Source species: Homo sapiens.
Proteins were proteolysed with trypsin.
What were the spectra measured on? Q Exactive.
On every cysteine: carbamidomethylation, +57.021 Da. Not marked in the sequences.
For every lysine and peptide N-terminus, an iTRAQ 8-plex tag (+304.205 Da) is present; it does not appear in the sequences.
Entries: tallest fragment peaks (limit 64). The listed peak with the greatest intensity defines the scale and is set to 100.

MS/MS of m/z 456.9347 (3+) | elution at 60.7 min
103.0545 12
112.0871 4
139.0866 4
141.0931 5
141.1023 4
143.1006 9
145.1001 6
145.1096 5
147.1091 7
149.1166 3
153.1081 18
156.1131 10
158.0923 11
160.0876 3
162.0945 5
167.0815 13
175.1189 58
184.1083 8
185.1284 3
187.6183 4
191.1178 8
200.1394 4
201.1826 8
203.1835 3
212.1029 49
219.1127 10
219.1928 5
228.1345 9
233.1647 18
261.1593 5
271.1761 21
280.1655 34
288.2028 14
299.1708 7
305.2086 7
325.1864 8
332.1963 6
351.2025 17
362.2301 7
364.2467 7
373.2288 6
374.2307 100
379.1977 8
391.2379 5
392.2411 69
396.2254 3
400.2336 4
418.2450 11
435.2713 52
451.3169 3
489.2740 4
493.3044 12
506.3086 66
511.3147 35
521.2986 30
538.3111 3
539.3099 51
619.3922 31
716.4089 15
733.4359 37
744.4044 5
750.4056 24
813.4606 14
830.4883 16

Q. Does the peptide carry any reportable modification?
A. No modification to report.

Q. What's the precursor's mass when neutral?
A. 1367.782 Da, calculated as (m/z − 1.00728) × 3.

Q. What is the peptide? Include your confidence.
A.
1) SFPNLAFIR (99%)

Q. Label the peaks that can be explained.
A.
392.2411  b(1)
506.3086  y(4)
175.1189  y(1)
435.2713  y(3)
539.3099  b(2)
212.1029  int(PN)
733.4359  y(6)
511.3147  a(2)
619.3922  y(5)
521.2986  b(2)-H2O
750.4056  b(4)
271.1761  y(2)-NH3
233.1647  int(FI-CO)
830.4883  y(7)
716.4089  y(6)-NH3
813.4606  y(7)-NH3
288.2028  y(2)
158.0923  y(1)-NH3
418.2450  y(3)-NH3
219.1127  int(AF)
228.1345  int(NL)
184.1083  int(PN-CO)
191.1178  int(AF-CO)
325.1864  int(PNL)
299.1708  int(NLA)
364.2467  a(1)
332.1963  int(LAF)
261.1593  int(FI)
112.0871  imm R-NH3
200.1394  int(NL-CO)
396.2254  int(PNLA)
185.1284  int(LA)